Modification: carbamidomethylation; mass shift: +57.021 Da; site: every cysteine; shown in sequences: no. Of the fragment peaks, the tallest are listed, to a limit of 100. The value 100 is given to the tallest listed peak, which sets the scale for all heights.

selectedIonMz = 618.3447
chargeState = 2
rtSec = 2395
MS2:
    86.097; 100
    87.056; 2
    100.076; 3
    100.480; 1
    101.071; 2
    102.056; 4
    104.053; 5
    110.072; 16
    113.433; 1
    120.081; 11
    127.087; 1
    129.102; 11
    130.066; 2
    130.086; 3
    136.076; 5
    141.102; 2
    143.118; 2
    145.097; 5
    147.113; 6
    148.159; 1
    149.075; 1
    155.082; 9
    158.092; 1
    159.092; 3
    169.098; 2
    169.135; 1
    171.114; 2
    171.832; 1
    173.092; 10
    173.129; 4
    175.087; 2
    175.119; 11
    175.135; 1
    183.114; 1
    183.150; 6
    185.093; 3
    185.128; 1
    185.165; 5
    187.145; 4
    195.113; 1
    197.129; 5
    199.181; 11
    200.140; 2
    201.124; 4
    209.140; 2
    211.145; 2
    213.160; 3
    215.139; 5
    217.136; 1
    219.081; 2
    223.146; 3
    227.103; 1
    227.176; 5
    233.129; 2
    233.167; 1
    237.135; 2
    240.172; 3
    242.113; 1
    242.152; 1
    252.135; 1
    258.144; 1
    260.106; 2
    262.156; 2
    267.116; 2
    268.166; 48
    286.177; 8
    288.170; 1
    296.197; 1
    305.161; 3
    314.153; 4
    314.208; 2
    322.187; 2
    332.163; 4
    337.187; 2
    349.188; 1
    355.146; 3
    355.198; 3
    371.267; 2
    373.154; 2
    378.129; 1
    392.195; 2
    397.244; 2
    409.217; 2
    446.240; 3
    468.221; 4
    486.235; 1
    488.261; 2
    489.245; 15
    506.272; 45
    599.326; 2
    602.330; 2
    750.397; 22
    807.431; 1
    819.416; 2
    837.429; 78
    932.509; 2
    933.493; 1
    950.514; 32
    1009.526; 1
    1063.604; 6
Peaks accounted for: [(175.119, "y1"), (322.187, "y2"), (409.217, "y3"), (506.272, "y4"), (750.397, "y6"), (837.429, "y7"), (950.514, "y8"), (1063.604, "y9"), (173.092, "b2"), (286.177, "b3"), (158.092, "y1-NH3"), (305.161, "y2-NH3"), (392.195, "y3-NH3"), (488.261, "y4-H2O"), (489.245, "y4-NH3"), (602.330, "y5-NH3"), (819.416, "y7-H2O"), (932.509, "y8-H2O"), (933.493, "y8-NH3"), (155.082, "b2-H2O"), (268.166, "b3-H2O"), (599.326, "b6-H2O"), (145.097, "a2"), (173.129, "internal LS-CO"), (183.114, "internal LS-H2O"), (183.150, "internal IP-CO"), (185.093, "internal PS"), (187.145, "internal TL-CO"), (197.129, "internal TL-H2O"), (199.181, "internal LL-CO"), (201.124, "internal LS"), (211.145, "internal IP"), (215.139, "internal TL"), (219.081, "internal SM"), (227.176, "internal LL"), (296.197, "internal LLS-H2O"), (314.153, "internal LSM-H2O"), (314.208, "internal LLS"), (332.163, "internal LSM"), (86.097, "imm. L/I"), (104.053, "imm. M"), (120.081, "imm. F")]
Interpretation: ATLLSMIPSFR
Assignment confidence: 99%
Modifications: none; Elemental formula: C56H94N14O15S; Calculated mass: 1234.6744 Da; Intensity explained: 78%; Backbone bonds with an ion: 8 of 10; Measured neutral mass: 1234.675 Da; Residues the ladder does not order: A1-T2, M6-I7

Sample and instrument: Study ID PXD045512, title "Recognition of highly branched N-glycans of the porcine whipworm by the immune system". Sampled organism(s): Trichuris suis. Digestion protease: trypsin. Instrument of acquisition: Q Exactive.